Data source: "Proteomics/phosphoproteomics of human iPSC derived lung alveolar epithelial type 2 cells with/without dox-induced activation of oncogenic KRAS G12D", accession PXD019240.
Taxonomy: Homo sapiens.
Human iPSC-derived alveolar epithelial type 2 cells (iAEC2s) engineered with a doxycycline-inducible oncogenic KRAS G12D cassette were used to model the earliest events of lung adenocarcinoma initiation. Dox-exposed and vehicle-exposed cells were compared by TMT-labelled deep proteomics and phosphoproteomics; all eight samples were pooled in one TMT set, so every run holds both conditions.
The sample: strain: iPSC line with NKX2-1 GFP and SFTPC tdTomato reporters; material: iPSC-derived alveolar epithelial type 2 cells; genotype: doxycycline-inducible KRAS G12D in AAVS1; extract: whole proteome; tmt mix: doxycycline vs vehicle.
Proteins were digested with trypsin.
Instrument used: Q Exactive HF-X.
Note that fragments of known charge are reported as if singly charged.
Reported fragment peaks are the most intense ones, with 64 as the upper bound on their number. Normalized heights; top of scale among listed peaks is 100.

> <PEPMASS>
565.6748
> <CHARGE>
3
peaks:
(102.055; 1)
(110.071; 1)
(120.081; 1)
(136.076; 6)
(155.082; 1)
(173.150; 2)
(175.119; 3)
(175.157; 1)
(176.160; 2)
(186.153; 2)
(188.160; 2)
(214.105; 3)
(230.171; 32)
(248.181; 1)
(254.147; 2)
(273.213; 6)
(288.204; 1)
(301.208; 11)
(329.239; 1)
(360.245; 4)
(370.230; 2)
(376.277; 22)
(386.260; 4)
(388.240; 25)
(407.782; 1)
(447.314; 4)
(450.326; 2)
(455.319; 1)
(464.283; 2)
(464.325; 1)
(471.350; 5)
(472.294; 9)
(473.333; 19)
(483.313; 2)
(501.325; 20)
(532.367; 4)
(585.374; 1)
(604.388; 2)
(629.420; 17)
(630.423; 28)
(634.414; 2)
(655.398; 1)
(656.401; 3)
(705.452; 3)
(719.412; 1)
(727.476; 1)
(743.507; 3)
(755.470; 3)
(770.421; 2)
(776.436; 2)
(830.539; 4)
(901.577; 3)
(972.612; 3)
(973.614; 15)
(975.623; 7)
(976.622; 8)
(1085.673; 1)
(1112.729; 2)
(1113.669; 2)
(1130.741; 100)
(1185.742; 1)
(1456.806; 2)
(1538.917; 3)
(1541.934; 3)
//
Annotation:
- 376.277: y1 +K(+229.16)
- 604.388: y3 +EV
- 719.412: y4 +D
- 776.436: y5 +G
- 471.350: b2 +LK(+229.16)
- 634.414: b3 +Y
- 705.452: b4 +A
- 901.577: b6-H2O
- 102.055: imm E
- 136.076: imm Y
- 230.171: tag ion
Candidate sequences:
1. LK(+229.16)YALTGDEVK(+229.16) | fairly confident, 90%
Matched intensity: 19%
Bonds covered: 7 of 10
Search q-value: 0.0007
Observed mass: 1694.003 Da